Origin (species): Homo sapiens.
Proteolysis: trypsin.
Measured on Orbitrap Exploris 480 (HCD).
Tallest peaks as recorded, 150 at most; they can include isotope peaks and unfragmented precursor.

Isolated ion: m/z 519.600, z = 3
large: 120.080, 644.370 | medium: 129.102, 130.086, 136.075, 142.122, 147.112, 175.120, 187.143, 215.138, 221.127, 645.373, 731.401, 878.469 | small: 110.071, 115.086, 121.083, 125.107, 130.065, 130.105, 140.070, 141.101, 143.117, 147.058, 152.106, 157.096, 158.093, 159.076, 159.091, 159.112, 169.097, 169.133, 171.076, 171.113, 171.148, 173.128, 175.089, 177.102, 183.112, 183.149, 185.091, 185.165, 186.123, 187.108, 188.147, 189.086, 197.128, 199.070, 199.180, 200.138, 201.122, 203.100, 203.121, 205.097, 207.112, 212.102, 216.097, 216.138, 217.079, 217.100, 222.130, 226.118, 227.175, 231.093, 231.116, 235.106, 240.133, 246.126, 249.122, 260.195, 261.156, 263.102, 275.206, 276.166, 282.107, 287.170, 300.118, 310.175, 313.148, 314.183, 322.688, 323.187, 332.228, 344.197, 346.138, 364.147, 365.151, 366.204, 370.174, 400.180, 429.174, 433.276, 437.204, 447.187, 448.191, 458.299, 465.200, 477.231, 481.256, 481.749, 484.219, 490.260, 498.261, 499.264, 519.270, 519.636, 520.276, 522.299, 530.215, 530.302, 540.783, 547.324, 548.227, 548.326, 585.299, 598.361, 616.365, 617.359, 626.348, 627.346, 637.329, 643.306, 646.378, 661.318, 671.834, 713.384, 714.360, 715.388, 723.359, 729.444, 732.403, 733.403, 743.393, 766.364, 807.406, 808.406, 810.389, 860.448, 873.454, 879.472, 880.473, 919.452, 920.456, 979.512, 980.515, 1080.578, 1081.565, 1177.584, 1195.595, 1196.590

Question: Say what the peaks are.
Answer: y1 +K at 147.112 | y2 +K at 275.206 | y3 +G at 332.228 | y4 +T at 433.276 | y5 +N at 547.324 | y6 +P at 644.370 | y6++ at 322.688 | y7 +S at 731.401 | y7++ at 366.204 | y8 +F at 878.469 | y9 +T at 979.512 | y9++ at 490.260 | y10++ +T at 540.783 | y11 +D at 1195.595 | y12++ +F at 671.834 | b2 +LT at 215.138 | b4 +FD at 477.231 | y1-H2O at 129.102 | y1-NH3 at 130.086 | y6-NH3 at 627.346 | y7-H2O at 713.384 | y8-H2O at 860.448 | y9-H2O++ at 481.256 | y9-NH3++ at 481.749 | y11-H2O at 1177.584 | b2-H2O at 197.128 | b3-H2O at 344.197 | b6-H2O at 661.318 | a2 at 187.143 | internal SP-CO at 157.096 | internal TG at 159.076 | internal SP at 185.091 | internal GK at 186.123 | internal DT-CO at 189.086 | internal DT-H2O at 199.070 | internal TT at 203.100 | internal FS-CO at 207.112 | internal PN at 212.102 | internal NT at 216.097 | internal DT at 217.079 | internal TF-CO at 221.127 | internal FS at 235.106 | internal TF at 249.122 | internal FD at 263.102 | internal TGK at 287.170 | internal PNT at 313.148 | internal TFD-H2O at 346.138 | internal TFD at 364.147 | internal PNTG at 370.174 | internal SPNT at 400.180 | internal TTFS at 437.204 | internal PNTGK at 498.261 | immonium F at 120.080 | immonium F M+1 at 121.083 | y1-H2O M+1 at 130.105 | a2 M+1 at 188.147 | internal TF-CO M+1 at 222.130 | y6++ M+1 at 323.187 | internal TFD M+1 at 365.151 | internal PNTGK M+1 at 499.264 | y5 M+1 at 548.326 | y6 M+1 at 645.373 | y6 M+2 at 646.378 | y7 M+1 at 732.403 | y7 M+2 at 733.403 | y8 M+1 at 879.472 | y8 M+2 at 880.473 | y9 M+1 at 980.515 | y11 M+1 at 1196.590

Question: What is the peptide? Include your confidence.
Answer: LTFDTTFSPNTGKK [0.99]